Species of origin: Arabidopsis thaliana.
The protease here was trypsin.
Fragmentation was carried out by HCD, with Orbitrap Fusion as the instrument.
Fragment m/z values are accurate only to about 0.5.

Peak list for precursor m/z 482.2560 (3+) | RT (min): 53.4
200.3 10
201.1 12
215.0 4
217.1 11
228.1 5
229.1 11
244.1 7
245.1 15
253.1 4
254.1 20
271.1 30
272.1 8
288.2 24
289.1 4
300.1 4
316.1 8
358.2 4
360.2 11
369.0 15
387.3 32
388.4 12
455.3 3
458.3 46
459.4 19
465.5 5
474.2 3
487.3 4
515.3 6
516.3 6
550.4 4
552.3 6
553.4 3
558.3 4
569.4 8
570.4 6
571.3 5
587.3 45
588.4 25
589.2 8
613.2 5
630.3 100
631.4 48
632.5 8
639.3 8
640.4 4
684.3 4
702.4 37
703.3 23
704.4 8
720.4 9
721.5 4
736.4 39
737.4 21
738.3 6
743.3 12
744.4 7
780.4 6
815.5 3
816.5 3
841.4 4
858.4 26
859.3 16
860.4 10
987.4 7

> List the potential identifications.
- NRPFDLDEAVIR: high, 99%

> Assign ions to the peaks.
- 253.1: b(2)-H2O
- 254.1: b(2)-NH3
- 271.1: b(2)
- 288.2: y(2)
- 387.3: y(3)
- 388.4: y(3) M+1
- 458.3: y(4)
- 459.4: y(4) M+1
- 487.3: a(4)
- 515.3: b(4)
- 569.4: y(5)-H2O
- 587.3: y(5)
- 613.2: b(5)-NH3
- 630.3: b(5)
- 631.4: b(5) M+1
- 684.3: y(6)-H2O
- 702.4: y(6)
- 743.3: b(6)
- 744.4: b(6) M+1
- 815.5: y(7)
- 841.4: b(7)-NH3
- 858.4: b(7)
- 859.3: b(7) M+1
- 987.4: b(8)

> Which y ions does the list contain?
y2, y3, y4, y5, y6 and y7.

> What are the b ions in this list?
b2, b4, b5, b6, b7 and b8.

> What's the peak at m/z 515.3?
The signal at m/z 515.3 is annotated b(4): the first 4 residues (NRPF), charge 1+.

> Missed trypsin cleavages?
No missed sites.